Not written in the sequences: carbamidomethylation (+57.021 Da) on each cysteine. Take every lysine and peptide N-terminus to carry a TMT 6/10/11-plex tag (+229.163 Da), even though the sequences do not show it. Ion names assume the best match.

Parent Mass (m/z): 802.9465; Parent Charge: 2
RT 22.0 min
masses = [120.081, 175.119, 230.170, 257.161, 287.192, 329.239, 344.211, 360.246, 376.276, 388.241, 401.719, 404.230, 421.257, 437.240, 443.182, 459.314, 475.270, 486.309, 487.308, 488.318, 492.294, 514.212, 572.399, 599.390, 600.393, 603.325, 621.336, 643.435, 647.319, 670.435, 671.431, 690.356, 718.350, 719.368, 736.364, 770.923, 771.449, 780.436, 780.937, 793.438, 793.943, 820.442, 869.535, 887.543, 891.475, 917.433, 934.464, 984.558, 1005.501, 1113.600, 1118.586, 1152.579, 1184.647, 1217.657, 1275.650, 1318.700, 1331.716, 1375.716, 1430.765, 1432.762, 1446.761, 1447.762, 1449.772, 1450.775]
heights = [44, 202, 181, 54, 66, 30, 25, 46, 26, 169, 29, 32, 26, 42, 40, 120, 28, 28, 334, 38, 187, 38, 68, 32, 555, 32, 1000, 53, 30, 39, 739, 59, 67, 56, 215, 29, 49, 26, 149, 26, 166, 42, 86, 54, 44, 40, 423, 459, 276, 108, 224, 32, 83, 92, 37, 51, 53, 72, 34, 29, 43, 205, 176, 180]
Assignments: 120.08 imm(F), 175.12 y1, 230.17 intact tag, 257.16 y2-NH3, 287.19 b1, 360.25 a2, 388.24 b2, 404.23 y3-NH3, 421.26 y3, 459.31 a3, 475.27 y4-NH3, 487.31 b3, 492.29 y4, 514.21 int PTN(deam)EA, 572.40 a4, 600.39 b4, 603.33 y5-H2O, 621.34 y5, 643.44 a5, 671.43 b5, 718.35 y6-H2O, 736.36 y6, 793.94 parent-H2O++, 869.54 b7, 917.43 y8-NH3, 934.46 y8, 984.56 b8, 1005.50 y9, 1113.60 b9, 1118.59 y10, 1184.65 b10, 1217.66 y11, 1318.70 y12, 1331.72 b11, 1430.77 b12
Proposed peptide: GTVLAPTN(deam)EAFVR
Estimated confidence: 99%
Modifications: deamidation on N8; Molecular formula: C69[13C]4H118N17[15N]O22; Monoisotopic mass: 1603.8773 Da; Precursor error: +0.7 ppm; Matched intensity: 79%; Backbone bonds with an ion: 11 of 12; Protein match: FAS1 domain-containing protein (CHLRE_12g492600v5, A8JDR9); Species: Chlamydomonas reinhardtii; Order not fixed by the main ion series: P6-T7

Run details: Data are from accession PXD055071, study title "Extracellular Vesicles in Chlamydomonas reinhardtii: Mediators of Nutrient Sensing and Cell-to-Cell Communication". The sample was sourced from Chlamydomonas reinhardtii. The peptides come from proteins digested with trypsin. Fragmentation was carried out by HCD, with Orbitrap Fusion as the instrument.